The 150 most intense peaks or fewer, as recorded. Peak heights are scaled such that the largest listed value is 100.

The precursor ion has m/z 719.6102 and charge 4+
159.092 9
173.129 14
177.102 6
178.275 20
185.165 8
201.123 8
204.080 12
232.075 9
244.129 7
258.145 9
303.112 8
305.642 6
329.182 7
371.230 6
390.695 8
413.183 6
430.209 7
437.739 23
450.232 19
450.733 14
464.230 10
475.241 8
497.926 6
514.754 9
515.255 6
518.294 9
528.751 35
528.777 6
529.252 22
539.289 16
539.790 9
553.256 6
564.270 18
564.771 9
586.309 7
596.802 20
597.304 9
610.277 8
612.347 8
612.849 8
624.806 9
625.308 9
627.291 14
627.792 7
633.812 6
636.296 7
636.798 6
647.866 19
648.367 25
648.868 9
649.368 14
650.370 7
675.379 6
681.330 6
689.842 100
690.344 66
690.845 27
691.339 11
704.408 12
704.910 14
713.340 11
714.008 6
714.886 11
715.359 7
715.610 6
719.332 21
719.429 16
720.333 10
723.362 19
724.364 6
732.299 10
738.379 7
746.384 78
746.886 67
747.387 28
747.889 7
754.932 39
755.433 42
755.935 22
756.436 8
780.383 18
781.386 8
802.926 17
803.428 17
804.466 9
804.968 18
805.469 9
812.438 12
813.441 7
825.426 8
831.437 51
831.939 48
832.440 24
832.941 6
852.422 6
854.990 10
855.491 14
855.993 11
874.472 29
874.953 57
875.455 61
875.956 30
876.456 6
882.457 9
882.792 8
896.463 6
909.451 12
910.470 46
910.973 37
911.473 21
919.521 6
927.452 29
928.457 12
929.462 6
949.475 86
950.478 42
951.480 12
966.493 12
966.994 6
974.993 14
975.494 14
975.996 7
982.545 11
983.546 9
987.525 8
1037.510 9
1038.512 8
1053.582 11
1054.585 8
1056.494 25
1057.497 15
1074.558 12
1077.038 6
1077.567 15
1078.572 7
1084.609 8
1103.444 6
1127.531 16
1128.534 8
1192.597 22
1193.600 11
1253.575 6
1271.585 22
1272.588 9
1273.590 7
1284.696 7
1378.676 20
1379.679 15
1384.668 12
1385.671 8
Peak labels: y_5 at 518.294, y_7 at 738.379, y_8 at 852.422, y_9 at 949.475, y_9(2+) at 475.241, y_10 at 1077.567, y_10(2+) at 539.289, y_11 at 1192.597, y_11(2+) at 596.802, y_12 at 1378.676, y_12(2+) at 689.842, y_13(2+) at 746.384, y_13(3+) at 497.926, y_14(2+) at 802.926, y_15(2+) at 831.437, y_16(2+) at 874.953, y_17(2+) at 910.470, y_18(2+) at 974.993, y_20(2+) at 1077.038, b_2 at 232.075, b_3 at 303.112, b_5 at 553.256, b_6 at 610.277, b_6(2+) at 305.642, b_7 at 723.362, b_8 at 780.383, b_8(2+) at 390.695, b_9 at 927.452, b_9(2+) at 464.230, b_10 at 1056.494, b_10(2+) at 528.751, b_11 at 1127.531, b_11(2+) at 564.270, b_13 at 1271.585, b_13(2+) at 636.296, b_14 at 1384.668, y_12-NH3(2+) at 681.330, b_13-H2O at 1253.575, b_13-H2O(2+) at 627.291, a_2 at 204.080, precursor-NH3(4+) at 715.359, int. DK at 244.129, int. SGL at 258.145, int. ASGL at 329.182, int. SGLI at 371.230, int. WDK at 430.209, imm W at 159.092, b_10(2+) M+1 at 529.252, y_10(2+) M+1 at 539.790, b_11(2+) M+1 at 564.771, y_11(2+) M+1 at 597.304, b_13-H2O(2+) M+1 at 627.792, b_13(2+) M+1 at 636.798, y_12(2+) M+1 at 690.344, y_12(2+) M+2 at 690.845, precursor-NH3(4+) M+1 at 715.610, b_7 M+1 at 724.364, y_13(2+) M+1 at 746.886, y_13(2+) M+2 at 747.387, y_13(2+) M+3 at 747.889, b_8 M+1 at 781.386, y_14(2+) M+1 at 803.428, y_15(2+) M+1 at 831.939, y_15(2+) M+2 at 832.440, y_15(2+) M+3 at 832.941, y_16(2+) M+1 at 875.455, y_16(2+) M+2 at 875.956, y_16(2+) M+3 at 876.456, y_17(2+) M+1 at 910.973, y_17(2+) M+2 at 911.473, b_9 M+1 at 928.457, b_9 M+2 at 929.462, y_9 M+1 at 950.478, y_9 M+2 at 951.480, y_18(2+) M+1 at 975.494, y_18(2+) M+2 at 975.996, b_10 M+1 at 1057.497, y_10 M+1 at 1078.572, b_11 M+1 at 1128.534, y_11 M+1 at 1193.600, b_13 M+1 at 1272.588, b_13 M+2 at 1273.590, y_12 M+1 at 1379.679, b_14 M+1 at 1385.671
Sequence: C(cam)AALHGLGFEASGLIWDKPNGYSNGLK, 99%
Molecular formula: C129H195N35O38S; Matched intensity: 68%; Cleavages seen: 19 of 26; Order taken from the database: C1-A2, L4-H5, G21-Y22, S23-K27

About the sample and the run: The biological material was derived from Saccharomyces cerevisiae. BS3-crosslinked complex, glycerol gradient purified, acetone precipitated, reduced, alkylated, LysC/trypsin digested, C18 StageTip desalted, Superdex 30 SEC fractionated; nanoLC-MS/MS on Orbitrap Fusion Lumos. Conditions of this sample: run type: fraction series; material: purified MCM2-7 double hexamer-Sld3/Sld7 protein complex; treatment: BS3 crosslinking; dose: 5 mM BS3; extract: tryptic peptides, size exclusion enriched crosslinked peptides; fraction: SEC fraction 7. The sample was digested using trypsin. Mass spectrometer: Orbitrap Fusion Lumos.